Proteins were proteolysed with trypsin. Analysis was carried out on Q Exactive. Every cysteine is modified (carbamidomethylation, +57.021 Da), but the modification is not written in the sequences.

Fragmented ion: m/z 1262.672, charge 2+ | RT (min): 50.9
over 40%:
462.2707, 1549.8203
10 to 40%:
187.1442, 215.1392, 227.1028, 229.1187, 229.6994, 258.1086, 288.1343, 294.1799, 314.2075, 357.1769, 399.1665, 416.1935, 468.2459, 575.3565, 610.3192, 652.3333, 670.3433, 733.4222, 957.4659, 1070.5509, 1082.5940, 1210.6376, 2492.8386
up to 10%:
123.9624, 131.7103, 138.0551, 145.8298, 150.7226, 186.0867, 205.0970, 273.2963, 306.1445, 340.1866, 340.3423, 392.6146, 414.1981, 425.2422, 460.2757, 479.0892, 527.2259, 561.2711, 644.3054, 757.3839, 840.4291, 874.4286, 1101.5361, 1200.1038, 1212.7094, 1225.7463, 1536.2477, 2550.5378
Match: TLVEQGFTVPEIQTTFGTIPAFK (confidence 90%)
Modified residues: none
Formula: C118H182N26O35
Matched intensity: 63%
Bonds covered: 9 of 22
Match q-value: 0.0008
Peaks accounted for: 462.2707 y_4 | 1549.8203 y_14 | 215.1392 b_2 | 468.2459 int(PEIQ) | 229.1187 int(VE) | 294.1799 y_2 | 187.1442 a_2 | 733.4222 y_7 | 314.2075 b_3 | 357.1769 int(VEQ) | 575.3565 y_5 | 227.1028 int(PE) | 288.1343 int(GFT-H2O) | 258.1086 int(EQ) | 1082.5940 y_10 | 670.3433 int(PEIQTT) | 610.3192 b_6-H2O | 1210.6376 y_11 | 186.0867 int(QG) | 306.1445 int(GFT) | 757.3839 b_7-H2O | 340.1866 int(PEI) | 425.2422 b_4-H2O | 414.1981 int(VEQG) | 205.0970 int(GF)